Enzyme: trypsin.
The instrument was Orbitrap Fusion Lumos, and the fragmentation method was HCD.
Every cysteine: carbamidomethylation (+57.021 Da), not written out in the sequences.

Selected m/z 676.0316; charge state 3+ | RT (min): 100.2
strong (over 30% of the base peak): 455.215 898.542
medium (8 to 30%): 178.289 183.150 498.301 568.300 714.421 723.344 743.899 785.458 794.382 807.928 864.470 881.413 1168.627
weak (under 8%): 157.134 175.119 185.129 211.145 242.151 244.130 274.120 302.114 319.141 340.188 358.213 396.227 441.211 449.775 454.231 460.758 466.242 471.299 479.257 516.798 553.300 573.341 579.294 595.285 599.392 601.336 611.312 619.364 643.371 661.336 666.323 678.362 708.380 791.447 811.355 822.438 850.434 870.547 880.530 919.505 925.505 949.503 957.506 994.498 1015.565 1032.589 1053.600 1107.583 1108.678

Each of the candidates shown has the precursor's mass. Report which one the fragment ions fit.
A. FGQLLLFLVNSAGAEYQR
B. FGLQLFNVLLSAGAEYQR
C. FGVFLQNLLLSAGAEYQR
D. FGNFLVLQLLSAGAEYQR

The answer is D.

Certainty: 0.99
What each peak is: 175.119 is y1, 302.114 is b3-NH3, 319.141 is b3, 441.211 is y8++, 466.242 is y3, 579.294 is b5, 595.285 is y4, 661.336 is b6-NH3, 666.323 is y5, 678.362 is b6, 723.344 is y6, 791.447 is b7, 794.382 is y7, 881.413 is y8, 919.505 is b8, 994.498 is y9, 1015.565 is b9-NH3, 1032.589 is b9, 1107.583 is y10